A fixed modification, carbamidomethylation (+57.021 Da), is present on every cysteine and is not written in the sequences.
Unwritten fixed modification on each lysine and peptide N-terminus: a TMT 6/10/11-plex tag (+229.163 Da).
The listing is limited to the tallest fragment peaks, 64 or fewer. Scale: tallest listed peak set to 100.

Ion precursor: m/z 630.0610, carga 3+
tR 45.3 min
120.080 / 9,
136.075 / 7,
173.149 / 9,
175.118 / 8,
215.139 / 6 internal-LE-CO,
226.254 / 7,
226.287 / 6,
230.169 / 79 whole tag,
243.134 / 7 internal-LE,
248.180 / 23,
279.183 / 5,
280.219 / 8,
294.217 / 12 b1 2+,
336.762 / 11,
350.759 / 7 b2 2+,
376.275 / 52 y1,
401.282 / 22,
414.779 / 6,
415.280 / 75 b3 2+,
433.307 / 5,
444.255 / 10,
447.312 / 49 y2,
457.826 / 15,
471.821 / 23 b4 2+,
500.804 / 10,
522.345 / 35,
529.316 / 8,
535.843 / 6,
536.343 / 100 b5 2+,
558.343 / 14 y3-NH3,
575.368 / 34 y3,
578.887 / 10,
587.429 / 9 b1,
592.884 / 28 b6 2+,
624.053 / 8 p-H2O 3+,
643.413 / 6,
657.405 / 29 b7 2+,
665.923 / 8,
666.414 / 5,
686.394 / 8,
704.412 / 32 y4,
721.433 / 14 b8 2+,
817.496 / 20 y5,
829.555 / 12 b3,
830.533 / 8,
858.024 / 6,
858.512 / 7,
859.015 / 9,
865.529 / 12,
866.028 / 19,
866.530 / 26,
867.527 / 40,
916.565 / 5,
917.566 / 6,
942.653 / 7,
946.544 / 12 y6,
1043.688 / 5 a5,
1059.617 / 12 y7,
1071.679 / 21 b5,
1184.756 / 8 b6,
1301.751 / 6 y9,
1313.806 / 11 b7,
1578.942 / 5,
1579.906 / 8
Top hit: KLELELEQAK, firm, 99%
Modified residues: only the fixed ones
Monoisotopic mass: 1887.1649 Da
Share of listed intensity explained: 63%
Source protein: Pre-mRNA cleavage complex 2 protein Pcf11 (PCF11, O94913)
Measured neutral mass: 1887.161 Da

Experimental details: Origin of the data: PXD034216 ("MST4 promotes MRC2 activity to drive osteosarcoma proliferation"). Organism: Homo sapiens. Experimental condition: strain: SaOS-2; material: osteosarcoma cells; tmt mix: MST4 overexpression and empty vector control, three replicates each. Cleavage enzyme: trypsin. For these measurements the instrument was Orbitrap Fusion and fragmentation was done by HCD.